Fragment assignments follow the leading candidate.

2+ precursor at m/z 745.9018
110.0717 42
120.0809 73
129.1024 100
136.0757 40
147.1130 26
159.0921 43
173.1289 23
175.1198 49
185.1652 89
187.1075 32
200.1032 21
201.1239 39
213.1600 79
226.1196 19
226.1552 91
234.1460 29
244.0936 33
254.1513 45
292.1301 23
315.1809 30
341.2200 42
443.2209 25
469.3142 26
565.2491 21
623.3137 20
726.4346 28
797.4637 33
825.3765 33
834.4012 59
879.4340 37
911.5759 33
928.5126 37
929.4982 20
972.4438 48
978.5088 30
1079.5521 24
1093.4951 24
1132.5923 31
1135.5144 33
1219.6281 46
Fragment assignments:
147.1130 y1 +K
234.1460 y2 +S
879.4340 y7
978.5088 y8 +V
1079.5521 y9 +T
213.1600 b2 +VL
129.1024 y1-18
185.1652 a2
110.0717 immonium H
120.0809 immonium F
Best hit: VLAQTVFDHFVSK (0.98)
Matched intensity: 34%
Cleavages seen: 6 of 12
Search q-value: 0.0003
Precursor neutral mass: 1489.789 Da
Residues the ladder does not order: V1-L2, A3-Q4, F7-V11

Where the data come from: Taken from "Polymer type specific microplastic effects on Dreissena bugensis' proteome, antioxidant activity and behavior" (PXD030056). Sample origin: Dreissena rostriformis bugensis. Sample conditions: material: digestive gland. Digestion of the proteins employed trypsin. Acquisition instrument: Q Exactive HF-X.